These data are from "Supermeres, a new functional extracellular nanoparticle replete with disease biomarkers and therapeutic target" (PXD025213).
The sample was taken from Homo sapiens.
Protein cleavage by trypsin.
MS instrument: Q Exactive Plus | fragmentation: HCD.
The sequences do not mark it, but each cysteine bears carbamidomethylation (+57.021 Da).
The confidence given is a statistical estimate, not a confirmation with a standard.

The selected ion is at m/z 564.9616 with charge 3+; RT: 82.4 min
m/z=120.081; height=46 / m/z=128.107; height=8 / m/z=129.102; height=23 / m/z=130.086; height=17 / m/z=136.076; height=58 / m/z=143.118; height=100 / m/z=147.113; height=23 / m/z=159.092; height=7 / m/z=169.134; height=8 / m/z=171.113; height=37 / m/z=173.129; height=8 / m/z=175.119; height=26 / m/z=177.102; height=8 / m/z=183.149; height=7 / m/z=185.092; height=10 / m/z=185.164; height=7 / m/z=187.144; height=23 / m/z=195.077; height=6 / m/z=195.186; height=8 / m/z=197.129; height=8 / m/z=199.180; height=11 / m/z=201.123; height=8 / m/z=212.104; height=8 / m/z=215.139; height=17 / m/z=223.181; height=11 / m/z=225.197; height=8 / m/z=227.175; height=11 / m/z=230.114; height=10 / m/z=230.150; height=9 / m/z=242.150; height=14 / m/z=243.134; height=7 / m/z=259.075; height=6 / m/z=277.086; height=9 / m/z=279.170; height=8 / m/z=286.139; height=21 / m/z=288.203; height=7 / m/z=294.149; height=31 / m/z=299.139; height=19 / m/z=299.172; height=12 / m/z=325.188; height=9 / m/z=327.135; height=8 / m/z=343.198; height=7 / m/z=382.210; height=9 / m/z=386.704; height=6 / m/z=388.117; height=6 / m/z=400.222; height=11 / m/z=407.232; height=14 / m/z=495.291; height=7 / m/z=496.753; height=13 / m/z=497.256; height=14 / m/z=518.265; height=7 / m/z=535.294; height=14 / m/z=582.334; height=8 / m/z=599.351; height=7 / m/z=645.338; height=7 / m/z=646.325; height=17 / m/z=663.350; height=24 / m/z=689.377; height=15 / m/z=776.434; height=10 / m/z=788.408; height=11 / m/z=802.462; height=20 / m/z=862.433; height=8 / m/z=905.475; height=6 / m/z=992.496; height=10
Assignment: AVQTLQM(ox)ELQQIM(ox)K - confident
Chemical formula: C71H125N19O24S2
Monoisotopic mass: 1691.8586 Da
Explained intensity: 42%
Backbone bonds with an ion: 10 of 13
Protein match: Glutamine--fructose-6-phosphate aminotransferase [isomerizing] 1 (GFPT1, Q06210)
Position in protein: 323-336
Taxon: Homo sapiens
Interpreted peaks: 143.118 a2+, 171.113 b2+, 294.149 y2+, 663.350 y5+, 129.102 y1-H2O+, 147.113 y1+, 130.086 y1-NH3+, 646.325 y5-NH3+, 535.294 y4+, 407.232 y3+, 299.172 b3+, 400.222 b4+, 776.434 y6+, 230.150 y2-CH4SO+, 325.188 internal-QTL-H2O, 382.210 b4-H2O+, 343.198 internal-QTL, 495.291 b5-H2O+, 599.351 y5-CH4SO+, 518.265 y4-NH3+, 905.475 y7+